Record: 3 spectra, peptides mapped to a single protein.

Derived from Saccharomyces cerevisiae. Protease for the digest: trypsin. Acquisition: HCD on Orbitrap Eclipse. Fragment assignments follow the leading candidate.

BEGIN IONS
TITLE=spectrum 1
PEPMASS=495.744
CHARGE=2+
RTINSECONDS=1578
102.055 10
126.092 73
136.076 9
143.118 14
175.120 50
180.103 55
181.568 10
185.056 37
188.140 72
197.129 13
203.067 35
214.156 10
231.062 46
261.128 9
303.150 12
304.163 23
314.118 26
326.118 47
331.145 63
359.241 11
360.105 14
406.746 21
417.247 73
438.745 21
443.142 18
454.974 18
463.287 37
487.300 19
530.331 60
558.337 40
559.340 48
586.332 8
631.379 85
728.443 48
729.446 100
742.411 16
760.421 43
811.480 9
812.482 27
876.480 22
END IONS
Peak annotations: 102.055: immonium E, 175.120: y1, 203.067: a2, 231.062: b2, 304.163: y2, 360.105: b3, 417.247: y3, 443.142: b4-H2O, 530.331: y4, 631.379: y5, 742.411: y6-H2O, 760.421: y6
Sequences that fit:
* DDETIIER: 0.99

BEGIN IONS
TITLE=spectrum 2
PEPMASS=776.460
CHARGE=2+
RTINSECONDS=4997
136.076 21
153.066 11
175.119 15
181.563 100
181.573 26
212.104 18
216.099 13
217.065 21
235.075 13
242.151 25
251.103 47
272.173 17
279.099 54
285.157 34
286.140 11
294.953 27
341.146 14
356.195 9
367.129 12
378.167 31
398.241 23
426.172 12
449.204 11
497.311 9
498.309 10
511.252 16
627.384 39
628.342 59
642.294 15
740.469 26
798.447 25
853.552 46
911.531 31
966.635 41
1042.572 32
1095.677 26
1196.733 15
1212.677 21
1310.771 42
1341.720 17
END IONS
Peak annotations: 175.119: y1, 242.151: b2, 356.195: b3, 627.384: y5, 740.469: y6, 853.552: y7, 966.635: y8, 1095.677: y9, 1196.733: y10, 1310.771: y11
Sequences that fit:
* LQNTEIIIPLLER: 0.99

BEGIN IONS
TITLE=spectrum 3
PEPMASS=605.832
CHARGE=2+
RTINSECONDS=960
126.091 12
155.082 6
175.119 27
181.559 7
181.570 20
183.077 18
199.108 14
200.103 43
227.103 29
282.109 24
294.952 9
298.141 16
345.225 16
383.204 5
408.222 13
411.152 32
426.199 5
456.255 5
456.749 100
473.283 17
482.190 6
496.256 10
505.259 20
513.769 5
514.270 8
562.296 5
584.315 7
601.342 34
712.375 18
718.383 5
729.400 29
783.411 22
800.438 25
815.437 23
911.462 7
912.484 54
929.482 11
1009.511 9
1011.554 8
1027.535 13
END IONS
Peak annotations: 126.091: immonium K(ac)-NH3, 175.119: y1, 183.077: b2-NH3, 199.108: int PT, 200.103: b2, 345.225: y2, 408.222: y7^2, 456.255: y3-NH3, 456.749: y8^2, 473.283: y3, 718.383: y6, 815.437: y7, 912.484: y8, 1011.554: y9
Sequences that fit:
* AQVPPTSGQK(ac)R: 0.99

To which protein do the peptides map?
U3 small nucleolar RNA-associated protein 20 (UTP20, P35194).